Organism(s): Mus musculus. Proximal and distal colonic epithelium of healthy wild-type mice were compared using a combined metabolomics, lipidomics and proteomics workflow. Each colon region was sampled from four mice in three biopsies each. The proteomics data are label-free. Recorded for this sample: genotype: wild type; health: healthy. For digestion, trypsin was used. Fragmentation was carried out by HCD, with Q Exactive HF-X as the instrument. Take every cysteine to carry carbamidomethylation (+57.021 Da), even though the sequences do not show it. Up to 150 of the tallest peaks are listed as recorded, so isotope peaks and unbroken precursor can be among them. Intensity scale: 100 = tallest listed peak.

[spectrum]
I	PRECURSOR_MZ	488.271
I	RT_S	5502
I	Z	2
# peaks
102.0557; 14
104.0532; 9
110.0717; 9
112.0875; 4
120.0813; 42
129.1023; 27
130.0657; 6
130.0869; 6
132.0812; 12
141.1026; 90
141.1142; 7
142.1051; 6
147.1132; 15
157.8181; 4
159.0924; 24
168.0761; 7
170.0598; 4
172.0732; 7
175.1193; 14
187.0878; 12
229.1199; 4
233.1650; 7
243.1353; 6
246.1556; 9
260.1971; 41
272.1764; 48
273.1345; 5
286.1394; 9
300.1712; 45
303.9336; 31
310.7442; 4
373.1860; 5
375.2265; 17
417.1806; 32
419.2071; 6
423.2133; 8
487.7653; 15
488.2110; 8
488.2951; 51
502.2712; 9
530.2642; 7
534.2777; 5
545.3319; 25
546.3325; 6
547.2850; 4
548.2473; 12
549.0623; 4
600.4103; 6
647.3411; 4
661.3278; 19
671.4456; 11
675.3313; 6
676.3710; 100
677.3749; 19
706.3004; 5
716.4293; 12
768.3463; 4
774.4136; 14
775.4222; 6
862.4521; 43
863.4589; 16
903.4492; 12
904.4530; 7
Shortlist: {"IWMGIDLK": "99%"}
Formula: C46H74N10O11S | Matched intensity: 48% | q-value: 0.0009 | Protein's organism: Mus musculus
Peak assignments:
immonium M: 104.0532
y1-H2O: 129.1023
y1-NH3: 130.0869
y1: 147.1132
immonium W: 159.0924
int ID: 229.1199
y2: 260.1971
a2: 272.1764
int GID: 286.1394
b2: 300.1712
y3: 375.2265
int MGID: 417.1806
y7-NH3++: 423.2133
y5: 545.3319
y5 13C: 546.3325
y6: 676.3710
y6 13C: 677.3749
y7: 862.4521
y7 13C: 863.4589